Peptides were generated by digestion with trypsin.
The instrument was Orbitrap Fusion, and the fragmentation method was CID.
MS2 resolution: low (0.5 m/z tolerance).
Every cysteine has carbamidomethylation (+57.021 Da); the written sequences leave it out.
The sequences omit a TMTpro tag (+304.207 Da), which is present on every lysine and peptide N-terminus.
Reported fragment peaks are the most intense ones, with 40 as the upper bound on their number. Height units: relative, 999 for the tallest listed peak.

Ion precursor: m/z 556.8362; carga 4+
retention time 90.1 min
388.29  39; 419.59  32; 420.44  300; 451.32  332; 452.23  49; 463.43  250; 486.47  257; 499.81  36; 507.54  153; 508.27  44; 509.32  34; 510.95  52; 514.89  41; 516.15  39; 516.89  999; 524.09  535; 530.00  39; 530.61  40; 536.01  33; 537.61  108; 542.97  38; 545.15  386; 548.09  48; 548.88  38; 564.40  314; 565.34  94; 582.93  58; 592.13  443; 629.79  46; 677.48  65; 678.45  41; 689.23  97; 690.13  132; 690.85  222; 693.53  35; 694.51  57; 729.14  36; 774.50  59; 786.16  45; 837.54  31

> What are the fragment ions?
451.32,y_1
564.40,y_2
677.48,y_3
837.54,y_4
786.16,y_8++
420.44,b_6+++
694.51,b_7++
463.43,b_7+++
774.50,b_8++
516.89,b_8+++
592.13,b_10+++
452.23,y_1 13C
565.34,y_2 13C

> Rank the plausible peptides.
IVHKGDECILK
Reliability: near certain, 99%

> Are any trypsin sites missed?
The chain stayed uncut after K4, which makes 1.

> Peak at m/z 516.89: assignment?
m/z 516.89 is labelled b_8+++, which refers to the first 8 residues (IVHKGDEC), charge 3+.

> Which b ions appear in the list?
b6, b7, b8 and b10.

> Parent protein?
Desmoplakin (DSP, P15924), residues 475 to 485.